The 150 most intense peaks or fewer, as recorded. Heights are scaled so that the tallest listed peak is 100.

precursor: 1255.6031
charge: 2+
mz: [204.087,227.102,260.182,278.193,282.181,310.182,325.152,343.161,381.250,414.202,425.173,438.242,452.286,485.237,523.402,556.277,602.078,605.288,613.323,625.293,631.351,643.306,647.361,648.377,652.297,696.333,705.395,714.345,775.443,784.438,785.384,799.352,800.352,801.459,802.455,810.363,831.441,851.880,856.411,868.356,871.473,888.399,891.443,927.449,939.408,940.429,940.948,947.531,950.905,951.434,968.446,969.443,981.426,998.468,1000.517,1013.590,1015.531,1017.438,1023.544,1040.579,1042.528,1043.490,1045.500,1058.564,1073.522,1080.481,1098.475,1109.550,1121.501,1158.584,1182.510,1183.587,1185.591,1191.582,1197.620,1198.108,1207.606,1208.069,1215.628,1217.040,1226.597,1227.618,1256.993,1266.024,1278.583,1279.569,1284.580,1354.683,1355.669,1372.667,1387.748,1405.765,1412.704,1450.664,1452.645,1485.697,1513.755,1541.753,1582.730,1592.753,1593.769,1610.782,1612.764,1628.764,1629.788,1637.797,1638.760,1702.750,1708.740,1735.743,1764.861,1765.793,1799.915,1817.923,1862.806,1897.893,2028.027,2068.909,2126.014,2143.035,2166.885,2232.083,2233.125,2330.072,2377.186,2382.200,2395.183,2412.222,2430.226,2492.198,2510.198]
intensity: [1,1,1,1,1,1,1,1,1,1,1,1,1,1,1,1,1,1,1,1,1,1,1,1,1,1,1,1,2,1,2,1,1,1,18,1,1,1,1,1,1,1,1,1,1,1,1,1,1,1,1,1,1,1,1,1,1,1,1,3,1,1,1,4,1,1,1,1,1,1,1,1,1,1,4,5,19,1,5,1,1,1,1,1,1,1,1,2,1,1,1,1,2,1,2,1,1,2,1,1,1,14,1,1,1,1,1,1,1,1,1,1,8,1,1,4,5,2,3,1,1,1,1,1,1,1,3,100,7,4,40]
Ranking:
1) GVLDLDR(+6)PGEPAGEES(ph)PGPLQER(+6)	very likely, 90%
Formula: C90[13C]12H165N30O41P | Calculated monoisotopic mass: 2509.1889 Da | Matched intensity: 38% | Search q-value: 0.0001 | Protein match: Histone-lysine N-methyltransferase 2B (KMT2B, Q9UMN6) | Location: 2333-2355 | Organism: Homo sapiens | Observed mass: 2509.192 Da
Fragment matches: 310.182: y2; 438.242: y3; 648.377: y5; 705.395: y6; 802.455: y7; 969.443: y8; 1098.475: y9; 1284.580: y11; 1452.645: y13; 1735.743: y16; 1897.893: y17; 2126.014: y19; 613.323: b6; 775.443: b7; 1058.564: b10; 1412.704: b14; 1541.753: b15; 1708.740: b16; 1862.806: b18; 2330.072: b22; 631.351: y5-NH3; 784.438: y7-H2O; 871.473: y8-H3PO4; 951.434: y8-H2O; 1000.517: y9-H3PO4; 1080.481: y9-H2O; 1354.683: y13-H3PO4; 1637.797: y16-H3PO4; 1799.915: y17-H3PO4; 940.429: y17-H2O^2; 940.948: y17-NH3^2; 2028.027: y19-H3PO4; 2143.035: y20-H3PO4; 1610.782: b16-H3PO4; 1764.861: b18-H3PO4; 2232.083: b22-H3PO4; 1513.755: a15; 2510.198: precursor

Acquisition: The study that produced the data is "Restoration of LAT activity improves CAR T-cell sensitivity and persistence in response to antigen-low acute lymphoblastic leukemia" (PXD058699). Sample: Homo sapiens. The protease here was trypsin. Measured on Q Exactive HF-X. Fragment peaks have been charge-reduced to 1+ wherever their charge could be determined.